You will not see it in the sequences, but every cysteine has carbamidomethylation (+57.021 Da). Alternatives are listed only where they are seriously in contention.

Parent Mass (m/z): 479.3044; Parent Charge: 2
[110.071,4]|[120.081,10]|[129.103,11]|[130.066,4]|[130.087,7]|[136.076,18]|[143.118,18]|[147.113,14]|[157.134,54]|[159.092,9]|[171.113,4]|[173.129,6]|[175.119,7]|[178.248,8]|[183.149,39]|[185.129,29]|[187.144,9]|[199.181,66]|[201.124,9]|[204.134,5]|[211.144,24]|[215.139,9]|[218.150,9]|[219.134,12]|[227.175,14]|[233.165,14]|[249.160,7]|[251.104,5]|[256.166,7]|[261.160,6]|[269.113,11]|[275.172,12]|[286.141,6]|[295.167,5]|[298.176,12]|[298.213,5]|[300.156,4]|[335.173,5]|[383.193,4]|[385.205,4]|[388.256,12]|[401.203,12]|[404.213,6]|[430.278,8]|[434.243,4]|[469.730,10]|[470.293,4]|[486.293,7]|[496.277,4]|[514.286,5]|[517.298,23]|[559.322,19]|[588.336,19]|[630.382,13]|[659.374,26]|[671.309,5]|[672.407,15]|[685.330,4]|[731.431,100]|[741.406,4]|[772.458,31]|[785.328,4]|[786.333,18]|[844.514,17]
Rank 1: IITIEGIAK
Confidence: 99%
Close rivals: none
Molecular formula: C44H80N10O13
Calculated mass: 956.5906 Da
Mass error: +3.8 ppm
Share of listed intensity explained: 36%
Protein: (2Fe-2S)-binding protein (Moth_1958, Q2RH33)
Residues: 73-81
Species: Moorella thermoacetica
Observed mass: 956.594 Da
Annotation: 731.431 y(7), 199.181 a(2), 517.298 y(5), 844.514 y(8), 147.113 y(1), 227.175 b(2), 630.382 y(6), 388.256 y(4), 401.203 internal TIEG, 129.103 y(1)-H2O, 218.150 y(2), 201.124 y(2)-NH3, 130.087 y(1)-NH3, 470.293 precursor-H2O++, 300.156 internal IEG
Probably mixed in: AILAALEAGK, charge 2, m/z 478.79; its peaks: 185.129 b(2), 204.134 y(2), 275.172 y(3), 298.213 b(3), 404.213 y(4), 588.336 y(6), 659.374 y(7), 772.458 y(8)

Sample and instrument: The sample is from Moorella thermoacetica ATCC 39073. Recorded for this sample: strain: ATCC 39073. Proteolysis: trypsin. Acquisition: HCD on Orbitrap Fusion Lumos.